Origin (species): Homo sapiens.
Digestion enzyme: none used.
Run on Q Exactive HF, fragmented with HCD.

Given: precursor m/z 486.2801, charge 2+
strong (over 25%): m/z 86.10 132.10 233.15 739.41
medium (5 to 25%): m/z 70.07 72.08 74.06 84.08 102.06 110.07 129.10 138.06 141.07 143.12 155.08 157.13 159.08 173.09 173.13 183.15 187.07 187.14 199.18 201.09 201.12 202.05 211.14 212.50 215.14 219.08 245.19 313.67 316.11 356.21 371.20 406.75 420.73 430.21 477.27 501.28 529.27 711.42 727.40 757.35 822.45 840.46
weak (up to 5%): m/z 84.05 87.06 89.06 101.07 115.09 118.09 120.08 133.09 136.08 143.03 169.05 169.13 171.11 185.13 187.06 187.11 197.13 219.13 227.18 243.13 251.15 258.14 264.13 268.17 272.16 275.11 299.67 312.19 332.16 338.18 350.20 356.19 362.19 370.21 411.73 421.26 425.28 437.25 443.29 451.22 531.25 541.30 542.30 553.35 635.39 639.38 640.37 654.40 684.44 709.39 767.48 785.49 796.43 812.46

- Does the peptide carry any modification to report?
  No, none.

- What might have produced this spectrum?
  GESRVPLTL
Probability correct: 0.98

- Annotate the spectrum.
  immonium P 70.07 | immonium V 72.08 | immonium T 74.06 | immonium E-H2O 84.05 | immonium L/I 86.10 | immonium E 102.06 | y1 132.10 | a2 159.08 | internal-VP-CO 169.13 | internal-PL-CO 183.15 | b2 187.07 | internal-VP 197.13 | internal-PL 211.14 | y2-H2O 215.14 | y2 233.15 | internal-PLT 312.19 | b6²⁺ 313.67 | b7²⁺ 370.21 | b8-H2O²⁺ 411.73 | b8²⁺ 420.73 | y4-H2O 425.28 | b4 430.21 | y4 443.29 | prec-H2O²⁺ 477.27 | a5 501.28 | b5 529.27 | a7 711.42 | b7 739.41 | y7-H2O 767.48 | y7 785.49 | a8 812.46 | b8-H2O 822.45 | b8 840.46

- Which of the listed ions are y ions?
  y1, y2, y4 and y7.

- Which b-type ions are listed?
  b2, b4, b5, b6, b7 and b8.

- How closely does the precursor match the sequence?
  With a calculated m/z of 486.2796, the error comes to +0.9 ppm.

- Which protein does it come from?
  Zinc finger and BTB domain-containing protein 2 (ZBTB2, Q8N680), residues 287 to 295.